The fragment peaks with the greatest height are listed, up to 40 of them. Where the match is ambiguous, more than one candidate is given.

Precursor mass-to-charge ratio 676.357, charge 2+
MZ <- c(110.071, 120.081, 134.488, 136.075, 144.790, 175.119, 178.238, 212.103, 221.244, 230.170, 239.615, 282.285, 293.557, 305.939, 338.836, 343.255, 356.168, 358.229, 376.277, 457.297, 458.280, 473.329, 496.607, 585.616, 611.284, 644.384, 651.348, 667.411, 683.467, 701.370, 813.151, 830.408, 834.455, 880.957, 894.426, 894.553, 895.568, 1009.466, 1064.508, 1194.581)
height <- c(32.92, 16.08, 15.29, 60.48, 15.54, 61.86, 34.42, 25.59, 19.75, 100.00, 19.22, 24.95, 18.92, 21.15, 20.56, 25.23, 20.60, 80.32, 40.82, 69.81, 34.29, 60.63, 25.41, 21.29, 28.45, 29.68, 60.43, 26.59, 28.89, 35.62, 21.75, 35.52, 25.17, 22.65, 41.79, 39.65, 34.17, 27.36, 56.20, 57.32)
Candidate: (tmt)-LDQDEYALR
ID confidence: 0.99
Modified residues: a TMT 6/10/11-plex tag on the N-terminus | Calculated mass: 1350.6982 Da | Bonds covered: 6 of 8 | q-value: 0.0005 | Organism: Felis catus | Stretches of unproven order: Q3-D4, Y6-A7
What each peak is: {"y1": 175.119, "y5": 651.348, "y7": 894.426, "y8": 1009.466, "b1": 343.255, "b2": 458.280, "b4": 701.370, "b5": 830.408, "b7": 1064.508, "immonium Y": 136.075, "whole tag": 230.170}

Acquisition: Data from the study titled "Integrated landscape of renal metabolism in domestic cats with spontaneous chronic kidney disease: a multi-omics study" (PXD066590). Sample organism: Felis catus. Sample conditions: material: kidney medulla. Proteins were cut into peptides with trypsin. Tandem mass spectra were obtained on Orbitrap Fusion Lumos.